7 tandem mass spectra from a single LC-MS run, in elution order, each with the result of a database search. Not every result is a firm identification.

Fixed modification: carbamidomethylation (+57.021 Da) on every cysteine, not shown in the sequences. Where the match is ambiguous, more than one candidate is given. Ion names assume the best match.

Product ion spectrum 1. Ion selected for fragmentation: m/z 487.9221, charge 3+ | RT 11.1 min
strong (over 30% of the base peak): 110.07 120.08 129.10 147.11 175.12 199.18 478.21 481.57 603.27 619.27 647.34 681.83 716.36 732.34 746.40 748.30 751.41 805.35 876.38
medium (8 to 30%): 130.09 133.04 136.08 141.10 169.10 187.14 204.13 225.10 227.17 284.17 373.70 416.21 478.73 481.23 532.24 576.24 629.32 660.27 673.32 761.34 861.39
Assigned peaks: nothing assigned
ID: no confident match

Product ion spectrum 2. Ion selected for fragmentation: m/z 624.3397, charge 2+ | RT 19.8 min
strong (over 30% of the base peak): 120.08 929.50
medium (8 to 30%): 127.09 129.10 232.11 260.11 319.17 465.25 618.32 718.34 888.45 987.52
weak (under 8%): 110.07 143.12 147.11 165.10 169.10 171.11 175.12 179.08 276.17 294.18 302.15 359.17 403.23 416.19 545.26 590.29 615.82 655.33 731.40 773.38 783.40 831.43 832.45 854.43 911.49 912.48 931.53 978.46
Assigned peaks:
y1 +K	147.11
y3 +QQ	403.23
y5 +SQ	618.32
y6 +L	731.40
y7 +T	832.45
y8 +P	929.50
y8(2+)	465.25
b2 +FK(carb)	319.17
y1-H2O	129.10
y8-H2O	911.49
y8-NH3	912.48
b2-NH3	302.15
prec-NH3(2+)	615.82
int(PTLSQQ)	655.33
imm F	120.08
ID: FK(carb)PTLSQQQK (90%)
Residues whose order the peaks leave open: F1-K2, S6-Q7

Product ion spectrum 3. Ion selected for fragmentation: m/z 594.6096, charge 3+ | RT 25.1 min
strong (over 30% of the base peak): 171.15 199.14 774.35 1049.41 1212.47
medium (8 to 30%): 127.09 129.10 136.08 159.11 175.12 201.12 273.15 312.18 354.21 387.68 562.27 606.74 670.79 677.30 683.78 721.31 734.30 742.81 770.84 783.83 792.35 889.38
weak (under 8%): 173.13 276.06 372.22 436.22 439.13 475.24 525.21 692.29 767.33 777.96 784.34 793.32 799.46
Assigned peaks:
y1 +R	175.12
y2 +H	312.18
y3 +Y	475.24
y4 +S	562.27
y5 +D	677.30
y6 +P	774.35
y6(2+)	387.68
y7 +D	889.38
y8 +C	1049.41
y8(2+)	525.21
y9 +Y	1212.47
y9(2+)	606.74
y10(2+) +K(carb)	692.29
y11(2+) +T	742.81
y12(2+) +V	792.35
b2 +VV	199.14
y10-NH3(2+)	683.78
y11-NH3(2+)	734.30
y12-NH3(2+)	783.83
a2	171.15
int(VT-CO)	173.13
int(VT)	201.12
int(TK(carb))	273.15
int(CD)	276.06
int(VTK(carb)-H2O)	354.21
int(VTK(carb))	372.22
int(TK(carb)Y)	436.22
int(YCD)	439.13
imm Y	136.08
ID: VVVTK(carb)YCDPDSYHR (85%)
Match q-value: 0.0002
Residues whose order the peaks leave open: none

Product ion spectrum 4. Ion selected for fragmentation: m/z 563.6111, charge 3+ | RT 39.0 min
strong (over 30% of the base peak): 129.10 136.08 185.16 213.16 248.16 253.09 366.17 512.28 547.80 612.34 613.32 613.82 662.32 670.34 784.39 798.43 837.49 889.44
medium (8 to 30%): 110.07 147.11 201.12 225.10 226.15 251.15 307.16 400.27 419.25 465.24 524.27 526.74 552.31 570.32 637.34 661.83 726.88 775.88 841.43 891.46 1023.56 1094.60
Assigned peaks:
y1 +K	147.11
y2 +T	248.16
y4 +FE	524.27
y5 +L	637.34
y7 +N(deam)H	889.44
y11(2+)	662.32
b2 +DH	253.09
b3 +L	366.17
b4 +V	465.24
b9(2+)	526.74
y1-H2O	129.10
a2	225.10
imm H	110.07
imm Y	136.08
ID: DHLVTAYN(deam)HLFETK (95%)
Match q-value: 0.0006
Residues whose order the peaks leave open: D1-H2, T5-Y7, N8-H9, F11-E12

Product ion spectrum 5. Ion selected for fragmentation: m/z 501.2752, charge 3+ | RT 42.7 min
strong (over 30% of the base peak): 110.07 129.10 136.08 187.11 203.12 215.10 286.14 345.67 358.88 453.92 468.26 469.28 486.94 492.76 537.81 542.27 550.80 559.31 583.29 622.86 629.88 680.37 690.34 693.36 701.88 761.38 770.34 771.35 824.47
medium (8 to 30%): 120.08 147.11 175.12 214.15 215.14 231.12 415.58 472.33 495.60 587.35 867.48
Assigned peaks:
y1 +R	175.12
y4 +HVG	468.26
y5 +D	583.29
y7 +LK	824.47
y8(2+) +L	469.28
y9(2+) +H	537.81
y10(2+) +V	587.35
y11(2+) +A	622.86
y11(3+)	415.58
y12(2+) +D	680.37
y12(3+)	453.92
y6-H2O	693.36
prec-NH3(3+)	495.60
int(DAV)	286.14
imm H	110.07
ID: (carb)-VDAVHLLKDHVGR (55%); VDAVHLLK(carb)DHVGR (10%)
Too few site-determining ions to place the modification firmly.

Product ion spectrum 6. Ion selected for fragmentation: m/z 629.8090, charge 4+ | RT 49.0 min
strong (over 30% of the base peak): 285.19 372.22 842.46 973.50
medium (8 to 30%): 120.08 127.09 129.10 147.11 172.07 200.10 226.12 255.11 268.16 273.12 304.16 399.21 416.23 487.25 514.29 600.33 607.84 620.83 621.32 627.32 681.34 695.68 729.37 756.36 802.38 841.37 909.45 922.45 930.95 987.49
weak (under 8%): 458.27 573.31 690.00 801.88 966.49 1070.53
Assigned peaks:
y3 +HSR	399.21
y5 +EV	627.32
y6 +E	756.36
y9 +NTV	1070.53
y13(2+)	801.88
y15(2+) +SK(carb)	930.95
y16(2+) +L	987.49
b2 +GN	172.07
b3 +T	273.12
b3-H2O	255.11
int(LSK(carb))	372.22
imm F	120.08
ID: GNTAAQLSK(carb)TFHFNTVEEVHSR (35%)

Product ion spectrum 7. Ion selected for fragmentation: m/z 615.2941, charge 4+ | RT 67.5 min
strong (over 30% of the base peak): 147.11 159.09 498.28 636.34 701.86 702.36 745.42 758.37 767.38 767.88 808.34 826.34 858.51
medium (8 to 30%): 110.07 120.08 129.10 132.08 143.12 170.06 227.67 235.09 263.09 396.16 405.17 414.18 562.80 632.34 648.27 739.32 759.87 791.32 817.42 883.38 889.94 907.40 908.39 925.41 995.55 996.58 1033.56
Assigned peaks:
y1 +K	147.11
y6	632.34
y7 +I	745.42
y8 +L	858.51
y9 +H	995.55
y9(2+)	498.28
y10(2+) +E	562.80
y11(2+) +F	636.34
y12(2+) +M	701.86
y13(2+) +M	767.38
b7	826.34
b8 +V	925.41
y1-H2O	129.10
y13-H2O(2+)	758.37
b7-H2O	808.34
b8-H2O	907.40
b8-NH3	908.39
int(MM-CO)	235.09
int(MM)	263.09
int(FEH)	414.18
imm H	110.07
imm F	120.08
imm W	159.09
y12(2+) 13C	702.36
y13(2+) 13C	767.88
ID: WTHEQGSVMMFEHLINSNGIK (99%)
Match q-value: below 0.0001
Residues whose order the peaks leave open: W1-S7, N16-I20

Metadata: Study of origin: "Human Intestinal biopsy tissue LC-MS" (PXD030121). The sample was prepared from Homo sapiens. Experimental condition: material: colon biopsy tissue; clinical group: severe ulcerative colitis; treatment: none (no infliximab history). The protease here was trypsin. How were the spectra acquired? On Orbitrap Exploris 480, using HCD.